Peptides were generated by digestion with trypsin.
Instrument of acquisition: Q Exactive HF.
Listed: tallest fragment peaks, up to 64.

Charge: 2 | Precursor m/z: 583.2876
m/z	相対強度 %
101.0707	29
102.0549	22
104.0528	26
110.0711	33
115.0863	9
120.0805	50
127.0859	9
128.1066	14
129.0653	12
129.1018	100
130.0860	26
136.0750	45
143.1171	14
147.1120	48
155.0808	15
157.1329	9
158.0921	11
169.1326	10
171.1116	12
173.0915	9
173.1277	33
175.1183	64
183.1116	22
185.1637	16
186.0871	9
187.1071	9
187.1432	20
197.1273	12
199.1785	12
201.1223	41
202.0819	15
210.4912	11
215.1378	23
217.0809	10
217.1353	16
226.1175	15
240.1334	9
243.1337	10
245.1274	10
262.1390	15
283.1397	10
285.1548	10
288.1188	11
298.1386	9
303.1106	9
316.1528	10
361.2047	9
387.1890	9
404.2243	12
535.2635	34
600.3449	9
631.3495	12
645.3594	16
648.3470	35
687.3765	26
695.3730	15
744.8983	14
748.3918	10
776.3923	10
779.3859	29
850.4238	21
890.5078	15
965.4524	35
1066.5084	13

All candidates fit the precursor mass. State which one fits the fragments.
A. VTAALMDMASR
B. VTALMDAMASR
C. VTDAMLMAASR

Answer: C (VTDAMLMAASR). Matched b and y fragment ions: 4 for A, 5 for B and 11 for C.

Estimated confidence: secure, 99%
Peaks accounted for:
  175.1183 y1
  404.2243 y4
  535.2635 y5
  648.3470 y6
  779.3859 y7
  850.4238 y8
  965.4524 y9
  1066.5084 y10
  201.1223 b2
  316.1528 b3
  387.1890 b4
  158.0921 y1-NH3
  183.1116 b2-H2O
  298.1386 b3-H2O
  173.1277 a2
  288.1188 internal-TDA
  104.0528 imm. M